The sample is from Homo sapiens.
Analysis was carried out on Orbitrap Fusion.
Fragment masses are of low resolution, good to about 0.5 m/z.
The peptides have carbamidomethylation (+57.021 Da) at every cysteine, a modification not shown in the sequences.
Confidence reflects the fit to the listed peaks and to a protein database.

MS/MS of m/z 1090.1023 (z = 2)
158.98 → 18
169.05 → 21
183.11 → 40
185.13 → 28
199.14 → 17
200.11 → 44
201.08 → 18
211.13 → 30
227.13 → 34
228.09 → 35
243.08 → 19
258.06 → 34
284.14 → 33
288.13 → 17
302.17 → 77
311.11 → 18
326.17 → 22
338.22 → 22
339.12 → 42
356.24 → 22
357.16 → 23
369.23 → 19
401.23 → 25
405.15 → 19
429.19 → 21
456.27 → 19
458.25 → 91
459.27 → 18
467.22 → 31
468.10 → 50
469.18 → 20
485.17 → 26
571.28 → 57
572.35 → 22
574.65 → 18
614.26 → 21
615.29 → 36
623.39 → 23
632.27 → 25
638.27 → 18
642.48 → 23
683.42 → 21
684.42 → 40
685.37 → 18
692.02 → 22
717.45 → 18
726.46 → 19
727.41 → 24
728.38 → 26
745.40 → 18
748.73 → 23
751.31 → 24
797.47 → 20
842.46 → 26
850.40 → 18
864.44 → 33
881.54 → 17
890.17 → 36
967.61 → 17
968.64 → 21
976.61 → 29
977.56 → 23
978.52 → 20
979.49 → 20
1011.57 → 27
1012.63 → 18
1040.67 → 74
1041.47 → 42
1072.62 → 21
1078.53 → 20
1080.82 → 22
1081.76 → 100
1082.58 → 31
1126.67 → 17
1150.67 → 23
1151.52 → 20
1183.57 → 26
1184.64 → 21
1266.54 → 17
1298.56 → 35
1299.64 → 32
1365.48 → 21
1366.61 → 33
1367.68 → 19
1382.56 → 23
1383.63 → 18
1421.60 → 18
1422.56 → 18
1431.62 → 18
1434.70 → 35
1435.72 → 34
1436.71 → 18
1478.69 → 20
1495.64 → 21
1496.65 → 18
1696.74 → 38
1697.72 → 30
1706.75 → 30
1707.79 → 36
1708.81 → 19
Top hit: QVQEFLK[Label:13C(6)15N(2)]DGDDVIIIGVFK[Label:13C(6)15N(2)]
Match probability: 0.99
Modified residues: a heavy SILAC label on K7 and a heavy SILAC label on K19; Calculated monoisotopic mass: 2178.1907 Da; Matched intensity: 51%; Backbone bonds with an ion: 15 of 18; Taxon: Homo sapiens; Stretches of unproven order: Q1-V2, D11-V12, F18-K19
What each peak is: 200.11 a2; 211.13 b2-NH3; 228.09 b2; 284.14 y2-H2O; 302.17 y2; 338.22 b3-H2O; 339.12 b3-NH3; 356.24 b3; 401.23 y3; 458.25 y4; 459.27 y4 iso1; 467.22 b4-H2O; 468.10 b4-NH3; 469.18 b4-NH3 iso1; 485.17 b4; 571.28 y5; 572.35 y5 iso1; 614.26 b5-H2O; 615.29 b5-NH3; 632.27 b5; 684.42 y6; 685.37 y6 iso1; 717.45 a6; 727.41 b6-H2O; 728.38 b6-NH3; 745.40 b6; 797.47 y7; 864.44 b7-NH3; 881.54 b7; 890.17 b16++; 976.61 y17++; 979.49 b8-NH3; 1011.57 y9; 1012.63 y9 iso1; 1126.67 y10; 1183.57 y11; 1184.64 y11 iso1; 1266.54 b11-NH3; 1298.56 y12; 1299.64 y12 iso1; 1382.56 b12; 1383.63 b12 iso1; 1434.70 y13; 1435.72 y13 iso1; 1478.69 b13-NH3; 1495.64 b13; 1496.65 b13 iso1